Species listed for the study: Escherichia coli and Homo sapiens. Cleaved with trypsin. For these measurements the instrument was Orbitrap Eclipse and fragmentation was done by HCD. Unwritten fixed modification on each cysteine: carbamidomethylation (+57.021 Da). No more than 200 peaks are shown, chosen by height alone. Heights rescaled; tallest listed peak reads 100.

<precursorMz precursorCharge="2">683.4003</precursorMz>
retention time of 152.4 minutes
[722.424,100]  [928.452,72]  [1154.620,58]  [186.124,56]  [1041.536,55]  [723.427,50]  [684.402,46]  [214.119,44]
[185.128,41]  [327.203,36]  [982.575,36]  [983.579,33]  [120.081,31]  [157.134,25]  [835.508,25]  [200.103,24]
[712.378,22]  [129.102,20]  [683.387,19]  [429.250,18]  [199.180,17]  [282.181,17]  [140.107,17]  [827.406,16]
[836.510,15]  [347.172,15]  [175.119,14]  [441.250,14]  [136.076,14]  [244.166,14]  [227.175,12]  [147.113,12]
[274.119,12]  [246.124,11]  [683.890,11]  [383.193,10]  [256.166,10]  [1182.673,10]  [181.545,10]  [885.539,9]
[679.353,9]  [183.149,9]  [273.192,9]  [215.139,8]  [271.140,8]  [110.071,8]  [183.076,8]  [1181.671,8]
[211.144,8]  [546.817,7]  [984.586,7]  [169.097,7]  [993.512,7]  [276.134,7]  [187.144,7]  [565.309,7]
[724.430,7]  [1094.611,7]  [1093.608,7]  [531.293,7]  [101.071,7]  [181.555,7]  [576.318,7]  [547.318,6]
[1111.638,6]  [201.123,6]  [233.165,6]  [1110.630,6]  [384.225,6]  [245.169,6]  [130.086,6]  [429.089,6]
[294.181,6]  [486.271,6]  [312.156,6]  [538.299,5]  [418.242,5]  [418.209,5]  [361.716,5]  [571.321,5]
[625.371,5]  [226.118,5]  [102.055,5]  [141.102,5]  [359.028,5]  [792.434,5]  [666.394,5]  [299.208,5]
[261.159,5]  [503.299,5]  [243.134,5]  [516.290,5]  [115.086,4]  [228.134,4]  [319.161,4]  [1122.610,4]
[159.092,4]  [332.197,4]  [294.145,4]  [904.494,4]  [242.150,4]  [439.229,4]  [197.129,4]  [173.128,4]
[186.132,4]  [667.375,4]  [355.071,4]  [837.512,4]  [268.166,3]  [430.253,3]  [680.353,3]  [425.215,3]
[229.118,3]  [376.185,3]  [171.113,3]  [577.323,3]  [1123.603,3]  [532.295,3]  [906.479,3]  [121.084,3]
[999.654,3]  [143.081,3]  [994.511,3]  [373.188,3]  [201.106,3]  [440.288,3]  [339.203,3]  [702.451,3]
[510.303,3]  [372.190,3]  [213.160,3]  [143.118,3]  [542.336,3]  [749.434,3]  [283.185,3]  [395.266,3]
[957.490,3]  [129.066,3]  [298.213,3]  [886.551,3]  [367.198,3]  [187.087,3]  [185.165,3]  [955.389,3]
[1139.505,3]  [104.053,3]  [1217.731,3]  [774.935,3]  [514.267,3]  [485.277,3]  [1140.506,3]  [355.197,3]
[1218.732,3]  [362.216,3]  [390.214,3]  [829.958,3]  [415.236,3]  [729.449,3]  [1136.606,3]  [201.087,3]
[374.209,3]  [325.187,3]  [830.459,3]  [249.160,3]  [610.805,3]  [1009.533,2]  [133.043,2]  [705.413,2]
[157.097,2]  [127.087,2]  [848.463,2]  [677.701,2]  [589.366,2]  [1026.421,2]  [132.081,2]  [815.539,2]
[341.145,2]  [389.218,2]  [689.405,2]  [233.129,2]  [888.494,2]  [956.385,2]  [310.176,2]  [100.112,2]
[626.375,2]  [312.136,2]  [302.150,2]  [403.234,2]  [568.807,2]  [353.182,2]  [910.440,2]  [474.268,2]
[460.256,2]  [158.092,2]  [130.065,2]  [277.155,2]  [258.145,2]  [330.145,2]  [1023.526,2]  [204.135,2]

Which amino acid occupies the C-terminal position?
Lysine, K.

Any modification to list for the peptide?
Yes. Present: propionylation on K8.

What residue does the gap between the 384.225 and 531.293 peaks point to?
The spacing of 147.068 matches phenylalanine (F), whose residue mass is 147.068.

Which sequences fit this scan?
LAAQFIPK[+56.0262]FFK
Confidence: 90%

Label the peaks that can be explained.
147.113 is y1+; 294.181 is y2+; 441.250 is y3+; 625.371 is y4+; 722.424 is y5+; 361.716 is y5++; 835.508 is y6+; 982.575 is y7+; 1110.630 is y8+; 1181.671 is y9+; 185.128 is b2+; 256.166 is b3+; 384.225 is b4+; 531.293 is b5+; 129.102 is y1-H2O+; 130.086 is y1-NH3+; 277.155 is y2-NH3+; 1093.608 is y8-NH3+; 367.198 is b4-NH3+; 514.267 is b5-NH3+; 157.134 is a2+; 503.299 is a5+; 271.140 is int(AAQ); 347.172 is int(AQF); 389.218 is int(QFI); 395.266 is int(IPK[+56.0262]); 418.209 is int(AAQF); 429.250 is int(PK[+56.0262]F); 460.256 is int(AQFI); 486.271 is int(QFIP); 542.336 is int(FIPK[+56.0262]); 576.318 is int(PK[+56.0262]FF); 101.071 is Imm-Q; 120.081 is Imm-F; 121.084 is Imm-F isotope; 186.132 is b2+ isotope; 362.216 is y5++ isotope; 430.253 is int(PK[+56.0262]F) isotope; 532.295 is b5+ isotope; 577.323 is int(PK[+56.0262]FF) isotope; 626.375 is y4+ isotope; 723.427 is y5+ isotope; 724.430 is y5+ 2nd isotope; 836.510 is y6+ isotope; 837.512 is y6+ 2nd isotope; 983.579 is y7+ isotope; 984.586 is y7+ 2nd isotope; 1094.611 is y8-NH3+ isotope; 1111.638 is y8+ isotope; 1182.673 is y9+ isotope

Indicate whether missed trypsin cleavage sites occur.
None present.

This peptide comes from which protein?
Apoptosis inhibitor 5 (API5, Q9BZZ5, Homo sapiens), residues 44 to 54.

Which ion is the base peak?
The m/z 722.424 peak is y5+, meaning the last 5 residues (PKFFK), charge 1+.

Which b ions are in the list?
b2, b3, b4 and b5.